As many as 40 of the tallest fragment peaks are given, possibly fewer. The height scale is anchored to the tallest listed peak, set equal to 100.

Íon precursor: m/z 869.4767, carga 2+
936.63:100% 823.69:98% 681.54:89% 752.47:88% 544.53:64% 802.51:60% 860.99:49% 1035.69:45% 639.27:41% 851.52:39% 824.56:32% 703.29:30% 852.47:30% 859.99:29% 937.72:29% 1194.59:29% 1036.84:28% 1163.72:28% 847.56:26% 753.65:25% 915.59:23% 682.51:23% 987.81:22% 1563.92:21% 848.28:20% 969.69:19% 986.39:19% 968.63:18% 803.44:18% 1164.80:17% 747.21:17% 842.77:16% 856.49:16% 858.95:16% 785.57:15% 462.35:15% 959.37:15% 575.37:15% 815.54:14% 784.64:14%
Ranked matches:
1. (cam)-TSTDLQVLAAHGAQIR (confidence 65%)
Measured neutral mass: 1736.939 Da
What each peak is: y5 = 544.53 | y6 = 681.54 | y7 = 752.47 | y8 = 823.69 | y9 = 936.63 | y10 = 1035.69 | y11 = 1163.72 | y12^2 = 639.27 | y14^2 = 747.21 | b4 = 462.35 | b5 = 575.37 | b6 = 703.29 | b7 = 802.51 | b8 = 915.59 | b11 = 1194.59 | b15 = 1563.92 | b7-NH3 = 785.57 | b9-H2O = 968.63 | y6 iso1 = 682.51 | y7 iso1 = 753.65 | b7 iso1 = 803.44 | y8 iso1 = 824.56 | y9 iso1 = 937.72 | y10 iso1 = 1036.84 | y11 iso1 = 1164.80

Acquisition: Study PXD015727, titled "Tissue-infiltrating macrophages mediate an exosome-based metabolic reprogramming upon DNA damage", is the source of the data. This sample is of Mus musculus origin. Sample conditions: run type: fraction series; material: bone marrow-derived macrophage conditioned medium; medium: serum-free medium; time: 24 hours culture; extract: SDS-PAGE gel slices, in-gel trypsin digest. Digested with trypsin. Spectra from LTQ Orbitrap. Low-resolution MS/MS; allow 0.5 m/z on fragment masses.